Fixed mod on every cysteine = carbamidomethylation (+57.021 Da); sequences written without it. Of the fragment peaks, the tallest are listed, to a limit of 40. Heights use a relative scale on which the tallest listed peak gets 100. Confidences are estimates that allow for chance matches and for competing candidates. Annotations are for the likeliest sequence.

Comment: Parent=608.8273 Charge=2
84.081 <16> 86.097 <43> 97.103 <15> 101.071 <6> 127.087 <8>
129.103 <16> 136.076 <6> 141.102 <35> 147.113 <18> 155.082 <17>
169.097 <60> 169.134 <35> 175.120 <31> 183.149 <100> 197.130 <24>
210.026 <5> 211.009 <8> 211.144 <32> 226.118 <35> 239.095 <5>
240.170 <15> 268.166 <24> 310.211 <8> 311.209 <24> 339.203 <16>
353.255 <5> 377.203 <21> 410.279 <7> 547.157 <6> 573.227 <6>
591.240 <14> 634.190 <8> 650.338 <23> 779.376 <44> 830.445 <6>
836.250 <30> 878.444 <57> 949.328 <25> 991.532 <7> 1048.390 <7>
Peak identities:
147.113: y1 +K
377.203: y3 +TE
650.338: y6 +SSV
779.376: y7 +E
878.444: y8 +V
991.532: y9 +I
226.118: b3 +AGP
339.203: b4 +I
129.103: y1-18
101.071: a2
311.209: a4
268.166: int GPI
310.211: int PIV
84.081: imm(K-17)
86.097: imm(L/I)
Sequence: AGPIVESSVTEK [high]
Modifications: none | Calculated mass: 1215.6347 Da | Error: +4.4 ppm | Explained intensity: 41% | Bond coverage: 6 of 11 | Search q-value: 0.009 | Precursor neutral mass: 1215.640 Da | Termini: one end was not made by the enzyme | Stretches of unproven order: A1-P3, S7-V9, T10-E11

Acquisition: Proteins were cut into peptides with trypsin. Spectra were acquired by HCD fragmentation; the instrument was Q Exactive Plus.